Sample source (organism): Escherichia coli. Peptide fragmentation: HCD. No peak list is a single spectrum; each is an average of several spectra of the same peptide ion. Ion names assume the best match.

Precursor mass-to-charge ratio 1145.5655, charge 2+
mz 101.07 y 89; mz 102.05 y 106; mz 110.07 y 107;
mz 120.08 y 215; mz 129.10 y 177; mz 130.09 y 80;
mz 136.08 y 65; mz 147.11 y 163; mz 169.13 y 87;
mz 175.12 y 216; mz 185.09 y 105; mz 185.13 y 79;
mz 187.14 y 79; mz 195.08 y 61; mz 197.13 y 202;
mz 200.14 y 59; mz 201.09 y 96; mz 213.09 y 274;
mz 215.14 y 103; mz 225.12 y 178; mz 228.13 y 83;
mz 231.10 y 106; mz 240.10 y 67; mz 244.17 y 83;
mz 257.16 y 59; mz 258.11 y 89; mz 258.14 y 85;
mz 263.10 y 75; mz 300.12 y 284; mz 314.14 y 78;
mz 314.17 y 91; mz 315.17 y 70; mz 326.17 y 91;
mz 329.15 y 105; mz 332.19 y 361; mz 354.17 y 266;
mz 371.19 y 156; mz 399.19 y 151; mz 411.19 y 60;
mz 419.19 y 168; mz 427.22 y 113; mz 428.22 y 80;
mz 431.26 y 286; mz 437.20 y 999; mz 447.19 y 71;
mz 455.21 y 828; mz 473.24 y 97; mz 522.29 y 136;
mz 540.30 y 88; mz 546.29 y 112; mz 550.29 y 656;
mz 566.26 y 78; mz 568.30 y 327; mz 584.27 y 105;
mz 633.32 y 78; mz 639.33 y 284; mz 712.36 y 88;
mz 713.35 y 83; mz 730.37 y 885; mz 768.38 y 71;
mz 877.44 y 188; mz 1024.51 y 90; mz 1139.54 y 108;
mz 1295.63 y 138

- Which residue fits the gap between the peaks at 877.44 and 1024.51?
  The difference is 147.07, which corresponds to phenylalanine (F), residue mass 147.07.

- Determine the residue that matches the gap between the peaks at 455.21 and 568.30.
  Here the gap is 113.09, a match for leucine or isoleucine (L/I) with its residue mass of 113.08.

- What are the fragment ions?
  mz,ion
147.11,y1 +K
332.19,y3 +GQ
431.26,y4 +V
546.29,y5 +D
633.32,y6 +S
730.37,y7 +P
877.44,y8 +F
1024.51,y9 +F
1139.54,y10 +D
1295.63,y12 +GV
225.12,b2 +Q[Gln->pyro-Glu]L
354.17,b3 +E
455.21,b4 +T
568.30,b5 +L
639.33,b6 +A
768.38,b7 +E
129.10,y1-H2O
130.09,y1-NH3
257.16,y2-H2O
258.14,y2-NH3
315.17,y3-NH3
712.36,y7-H2O
713.35,y7-NH3
437.20,b4-H2O
550.29,b5-H2O
197.13,a2
326.17,a3
427.22,a4
540.30,a5
185.09,internal PS
185.13,internal LA
187.14,internal TL-CO
200.14,internal QV-CO
201.09,internal AE
213.09,internal ET-H2O
215.14,internal TL
228.13,internal QV
231.10,internal ET
240.10,internal EQ-H2O
258.11,internal EQ
263.10,internal DF
300.12,internal PSD
314.17,internal LAE
329.15,internal AEQ
371.19,internal VGVD
399.19,internal PSDV
419.19,internal GVDF
428.22,internal AEQV
447.19,internal FPSD
584.27,internal PSDVGQ
101.07,imm(Q)
102.05,imm(E)
120.08,imm(F)

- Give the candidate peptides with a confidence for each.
  Q[Gln->pyro-Glu]LETLAEQVGVDFFPSDVGQK (prob. 99%)

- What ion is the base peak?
  m/z 437.20 = b4-H2O; the first 4 residues (QLET), charge 1+ after loss of water.

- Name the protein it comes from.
  Signal recognition particle protein (ffh, P0AGD7), residues 147 to 167.

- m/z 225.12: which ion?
  The identity of the m/z 225.12 peak is b2: the first 2 residues (QL), charge 1+.

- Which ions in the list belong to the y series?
  y1, y3, y4, y5, y6, y7, y8, y9, y10 and y12.